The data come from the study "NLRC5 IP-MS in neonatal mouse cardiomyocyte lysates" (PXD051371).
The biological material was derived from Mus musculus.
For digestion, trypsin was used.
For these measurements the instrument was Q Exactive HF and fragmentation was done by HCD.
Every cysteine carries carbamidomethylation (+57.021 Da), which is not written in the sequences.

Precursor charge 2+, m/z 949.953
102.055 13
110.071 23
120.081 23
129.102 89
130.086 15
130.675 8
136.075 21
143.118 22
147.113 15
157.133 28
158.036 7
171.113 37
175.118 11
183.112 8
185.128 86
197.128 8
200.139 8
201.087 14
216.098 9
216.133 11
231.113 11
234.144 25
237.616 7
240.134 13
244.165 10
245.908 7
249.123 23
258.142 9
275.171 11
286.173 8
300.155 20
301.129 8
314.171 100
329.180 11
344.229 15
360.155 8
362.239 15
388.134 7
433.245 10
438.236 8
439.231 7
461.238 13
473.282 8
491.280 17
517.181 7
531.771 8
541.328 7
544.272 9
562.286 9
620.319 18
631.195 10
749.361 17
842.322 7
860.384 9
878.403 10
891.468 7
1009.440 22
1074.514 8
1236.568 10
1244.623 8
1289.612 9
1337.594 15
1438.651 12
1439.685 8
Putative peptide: VAE(me)FTTNLMEEEEKSK, probability 85%
Modified residues: methylation on E3; Elemental formula: C81H131N19O31S; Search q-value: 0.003; From protein: Myosin-9 (Myh9, Q8VDD5); Order not fixed by the main ion series: V1-A2, N7-L8
Assignments:
102.055 13 Imm-E
110.071 23 ?
120.081 23 Imm-F
129.102 89 y1-H2O
130.086 15 y1-NH3
130.675 8 ?
136.075 21 ?
143.118 22 a2
147.113 15 y1
157.133 28 ?
158.036 7 ?
171.113 37 b2
175.118 11 ?
183.112 8 ?
185.128 86 ?
197.128 8 ?
200.139 8 ?
201.087 14 ?
216.098 9 TN internal
216.133 11 y2-H2O
231.113 11 FT-H2O internal
234.144 25 y2
237.616 7 ?
240.134 13 EK-H2O internal
244.165 10 ?
245.908 7 ?
249.123 23 FT internal
258.142 9 EK internal
275.171 11 ?
286.173 8 a3
300.155 20 ?
301.129 8 ?
314.171 100 b3
329.180 11 TNL internal
344.229 15 y3-H2O
360.155 8 ?
362.239 15 y3
388.134 7 EEE internal
433.245 10 a4
438.236 8 ?
439.231 7 ?
461.238 13 b4
473.282 8 ?
491.280 17 y4
517.181 7 ?
531.771 8 ?
541.328 7 ?
544.272 9 b5-H2O
562.286 9 b5
620.319 18 y5
631.195 10 ?
749.361 17 y6
842.322 7 ?
860.384 9 y7-H2O
878.403 10 y7
891.468 7 ?
1009.440 22 y8
1074.514 8 ?
1236.568 10 y10
1244.623 8 ?
1289.612 9 ?
1337.594 15 ?
1438.651 12 y12
1439.685 8 ?